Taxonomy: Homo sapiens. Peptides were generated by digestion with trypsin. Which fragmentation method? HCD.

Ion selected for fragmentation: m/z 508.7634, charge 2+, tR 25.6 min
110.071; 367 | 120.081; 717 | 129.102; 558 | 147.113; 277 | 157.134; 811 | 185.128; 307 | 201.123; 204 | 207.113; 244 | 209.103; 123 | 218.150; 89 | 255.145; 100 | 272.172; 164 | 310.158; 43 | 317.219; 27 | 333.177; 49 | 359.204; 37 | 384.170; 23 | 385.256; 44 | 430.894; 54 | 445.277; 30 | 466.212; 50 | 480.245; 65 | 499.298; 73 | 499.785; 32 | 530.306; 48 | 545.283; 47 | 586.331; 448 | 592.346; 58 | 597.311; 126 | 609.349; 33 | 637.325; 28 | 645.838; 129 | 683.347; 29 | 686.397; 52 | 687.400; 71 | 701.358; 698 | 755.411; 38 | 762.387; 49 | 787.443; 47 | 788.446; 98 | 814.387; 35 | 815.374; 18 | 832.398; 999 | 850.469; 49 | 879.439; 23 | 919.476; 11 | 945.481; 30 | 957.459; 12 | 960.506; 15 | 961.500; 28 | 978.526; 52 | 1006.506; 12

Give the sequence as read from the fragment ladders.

Given a precursor m/z of 508.7634 and a charge of 2+, the neutral mass equals 1015.512 Da.

The y ladder begins at 19.018 (water plus a proton) and is read from the C-terminus:
y2 272.172: +253.154 = perhaps P + R (order unknown)
y3 385.256: +113.084 = L/I
y4 499.298: +114.042 = N
y5 586.331: +87.033 = S
y6 701.358: +115.027 = D
y7 832.398: +131.040 = M
y8 945.481: +113.083 = L/I
Gap between the last y ion and the whole peptide (MH+): 71.04 = A

The steps fix ALMDSNL<gap 253.154>, where a mass stands for residues that they leave open. I and L are not distinguished.

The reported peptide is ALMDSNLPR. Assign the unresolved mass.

PR accounts for the 253.154 gap (calc. 253.154).
Its calculated mass is 1015.512 Da, and the precursor gives 1015.512.

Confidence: 99%
Marked peaks:
157.134 a2
185.128 b2
255.145 y2-NH3
272.172 y2
385.256 y3
499.298 y4
586.331 y5
683.347 y6-H2O
701.358 y6
814.387 y7-H2O
815.374 y7-NH3
832.398 y7
945.481 y8